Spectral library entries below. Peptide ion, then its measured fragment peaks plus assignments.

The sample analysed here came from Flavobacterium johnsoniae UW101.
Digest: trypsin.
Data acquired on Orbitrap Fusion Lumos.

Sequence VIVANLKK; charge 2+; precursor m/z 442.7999
98.760/0.02
99.971/0.02
103.114/0.02
110.067/0.03
110.071/0.10
115.086/0.03
129.102/0.25 = y(1)-18
130.086/0.08 = y(1)-17
132.977/0.03
134.550/0.03
139.610/0.03
143.081/0.05
147.113/0.08 = y(1)
157.097/0.03
157.133/0.05
171.113/0.05 = internal VA
175.724/0.04
178.210/0.04
185.165/1.00 = a(2)
185.174/0.05
208.529/0.05
209.467/0.04
213.159/0.25 = b(2)
228.135/0.04 = internal NL
242.186/0.08 = internal LK
275.207/0.17 = y(2)
285.155/0.27 = internal VAN
299.171/0.06 = internal ANL
338.191/0.04
370.245/0.08
373.480/0.04
398.240/0.19 = internal IVAN
461.145/0.04
501.846/0.04
502.334/0.09 = y(4)
544.345/0.05
553.263/0.06
573.371/0.24 = y(5)
672.440/0.78 = y(6)
760.191/0.05
785.523/0.16 = y(7)
Match confidence: 0.99

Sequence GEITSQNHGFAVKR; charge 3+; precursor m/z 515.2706
130.085/0.04
141.060/0.02
141.065/0.29
142.122/0.03
147.112/0.08
153.102/0.03
159.069/0.03
159.076/0.45 = a(2)
159.100/0.03
169.133/0.04
175.085/0.04
175.118/0.30 = y(1)
180.321/0.02
181.060/0.03
187.070/0.44 = b(2)
187.143/0.07 = internal IT-28
189.087/0.03 = internal TS
195.076/0.06
197.128/0.11 = internal IT-18
210.626/0.02
215.138/0.14 = internal IT
216.097/0.17
218.149/0.05
230.113/0.18
242.185/0.04
270.151/0.03
287.134/0.11
300.155/0.05 = b(3)
303.212/0.07 = y(2)
331.174/0.03
391.737/0.03
400.741/0.19
401.202/0.04 = b(4)
402.282/0.05 = y(3)
407.736/0.19 = y(7)(2+)
415.552/0.03 = y(11)(3+)
438.725/0.04
456.242/0.04 = y(8)-17(2+)
459.736/0.12
460.768/0.03
464.758/0.11 = y(8)(2+)
473.317/0.09 = y(4)
488.751/0.04
493.274/0.04
509.634/0.03
519.781/0.12
520.276/0.17 = y(9)-17(2+)
528.786/0.07 = y(9)(2+)
534.272/0.04
545.778/0.04
554.785/0.07
563.300/0.03 = y(10)-18(2+)
563.790/0.16 = y(10)-17(2+)
568.247/0.04
572.302/0.52 = y(10)(2+)
577.785/0.03
596.306/0.06
601.315/0.03
604.356/0.10
604.815/0.07
605.310/0.10
605.803/0.04
608.837/0.04
613.821/0.18 = y(11)-18(2+)
614.316/0.29 = y(11)-17(2+)
620.387/0.09 = y(5)
622.826/1.00 = y(11)(2+)
623.371/0.02
630.333/0.14
640.353/0.03
643.292/0.04
653.335/0.04
654.409/0.03
661.856/0.03
662.350/0.04
670.363/0.04 = y(12)-18(2+)
670.860/0.13 = y(12)-17(2+)
677.406/0.54 = y(6)
679.367/0.38 = y(12)(2+)
743.417/0.09
788.464/0.09
797.447/0.03
798.458/0.04
800.474/0.60
814.460/0.43 = y(7)
819.375/0.03
821.413/0.10
843.377/0.03
883.436/0.04
894.336/0.03
911.480/0.04 = y(8)-17
920.526/0.07
928.506/0.22 = y(8)
942.441/0.04
1019.179/0.03
1027.137/0.03
1127.579/0.03
1143.594/0.08 = y(10)
1183.635/0.03
1305.359/0.04
Match confidence: 0.99

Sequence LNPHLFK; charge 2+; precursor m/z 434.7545
94.513/0.06
97.123/0.05
97.724/0.06
102.054/0.06
106.984/0.07
110.071/0.26 = imm(H)
110.337/0.06
113.120/0.06
117.601/0.06
120.080/0.12 = imm(F)
126.054/0.06
128.106/0.06
129.102/0.37 = y(1)-18
130.086/0.19 = y(1)-17
132.220/0.06
132.717/0.07
136.615/0.07
141.101/0.09
143.561/0.08
144.065/0.10
147.112/0.26 = y(1)
152.433/0.07
152.585/0.06
155.118/0.08
156.102/0.08
166.061/0.11
175.118/0.16
183.000/0.08
183.112/0.58
194.080/0.09
195.076/0.10
195.087/0.10
199.181/0.10
200.139/0.13 = a(2)
202.106/0.10
210.839/0.08
211.107/0.35 = b(2)-17
212.040/0.10
215.139/0.10
223.155/0.10
225.086/0.28
225.124/0.13
228.134/0.28 = b(2)
235.118/1.00
243.133/0.13
249.122/0.11
251.150/0.34
257.129/0.12
288.638/0.09
294.182/0.19 = y(2)
295.929/0.09
321.192/0.24 = y(5)(2+)
331.151/0.13
334.726/0.12
348.203/0.33 = internal PHL
407.265/0.40 = y(3)
425.760/0.14
426.215/0.16
439.294/0.09
495.272/0.10 = internal PHLF
513.349/0.43
544.323/0.36 = y(4)
561.639/0.10
641.376/0.76 = y(5)
Match confidence: 0.95

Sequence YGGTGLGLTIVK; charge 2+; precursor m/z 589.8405
110.071/0.21
110.361/0.01
116.218/0.01
117.160/0.01
119.049/0.01
119.842/0.02
120.080/0.07
121.050/0.01
124.832/0.01
129.102/0.12 = y(1)-18
130.085/0.07 = y(1)-17
131.081/0.03 = internal GT-28
136.075/1.00 = imm(Y)
141.065/0.02 = internal GT-18
147.043/0.04
147.112/0.19 = y(1)
148.075/0.05
150.074/0.02
159.023/0.02
159.076/0.04 = internal GT
173.128/0.04
175.117/0.02
178.209/0.02
178.397/0.02
180.844/0.02
180.889/0.02
185.164/0.02
193.097/0.11 = a(2)
198.087/0.03 = internal GGT-18
200.139/0.14
201.123/0.03
202.082/0.02
202.126/0.03
203.085/0.03
211.021/0.02
215.138/0.03 = internal LT
216.097/0.03 = internal GGT
218.149/0.03
221.091/0.34 = b(2)
226.154/0.02
228.133/0.04 = internal GLG
231.360/0.02
232.140/0.03
235.059/0.02
244.165/0.04
246.180/0.15 = y(2)
251.150/0.02
259.440/0.02
260.717/0.02
261.158/0.02
263.138/0.06
265.326/0.02
272.159/0.02 = internal TGL
273.118/0.04 = internal GGTG
278.113/0.14 = b(3)
279.143/0.03
288.201/0.04
291.116/0.02
307.138/0.02
333.155/0.03
358.208/0.02
359.265/0.07 = y(3)
361.150/0.05 = b(4)-18
365.914/0.02
367.233/0.08
368.192/0.04
385.243/0.05 = internal LGLT
391.162/0.03
418.171/0.03 = b(5)-18
424.254/0.04
447.222/0.04
451.541/0.02
460.311/0.10 = y(4)
470.793/0.04 = y(10)-18(2+)
521.269/0.05
525.308/0.04
531.254/0.03 = b(6)-18
537.338/0.02
555.345/0.03
573.397/0.04 = y(5)
580.836/0.03 = parent-18(2+)
582.323/0.04
604.305/0.08
630.417/0.35 = y(6)
639.340/0.04
743.501/0.11 = y(7)
800.522/0.30 = y(8)
901.571/0.09 = y(9)
914.568/0.03
940.570/0.02
950.539/0.03
951.435/0.09
958.591/0.25 = y(10)
976.800/0.02
997.603/0.08 = y(11)-18
1015.611/0.39 = y(11)
1019.741/0.02
1068.318/0.03
Match confidence: 0.99